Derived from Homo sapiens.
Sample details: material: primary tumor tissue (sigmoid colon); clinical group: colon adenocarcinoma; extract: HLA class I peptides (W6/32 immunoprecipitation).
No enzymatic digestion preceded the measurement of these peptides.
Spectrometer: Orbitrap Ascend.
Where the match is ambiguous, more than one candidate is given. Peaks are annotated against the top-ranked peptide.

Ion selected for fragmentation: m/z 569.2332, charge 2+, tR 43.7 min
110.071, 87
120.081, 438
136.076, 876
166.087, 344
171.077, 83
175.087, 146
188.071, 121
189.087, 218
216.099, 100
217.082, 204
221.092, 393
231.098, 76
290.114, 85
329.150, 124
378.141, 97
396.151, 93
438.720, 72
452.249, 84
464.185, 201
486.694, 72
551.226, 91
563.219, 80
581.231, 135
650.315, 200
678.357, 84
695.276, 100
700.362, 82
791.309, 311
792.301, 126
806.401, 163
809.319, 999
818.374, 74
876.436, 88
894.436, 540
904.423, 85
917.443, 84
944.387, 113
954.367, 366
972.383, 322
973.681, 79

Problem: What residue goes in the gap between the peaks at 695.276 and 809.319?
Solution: Measured gap 114.043 versus residue mass 114.043: a match to asparagine (N).

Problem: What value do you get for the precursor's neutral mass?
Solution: (m/z − 1.00728) × 2 = 1136.452 Da.

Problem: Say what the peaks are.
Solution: y1 +F 166.087; y2 +Y 329.150; b3 +EEH 396.151; b5 +GQ 581.231; b7 +GG 695.276; b8 +N 809.319; b9 +Y 972.383; b9 2+ 486.694; b3-H2O 378.141; b5-H2O 563.219; b8-H2O 791.309; b9-H2O 954.367; a2 231.098; a9 944.387; H immonium 110.071; F immonium 120.081; Y immonium 136.076

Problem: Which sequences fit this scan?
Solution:
1) EEHGQGGNYF	0.99

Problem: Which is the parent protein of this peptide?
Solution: Secernin-1 (SCRN1, Q12765), residues 135 to 144.

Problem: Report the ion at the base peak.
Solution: The peak at m/z 809.319 is b8: the first 8 residues (EEHGQGGN), charge 1+.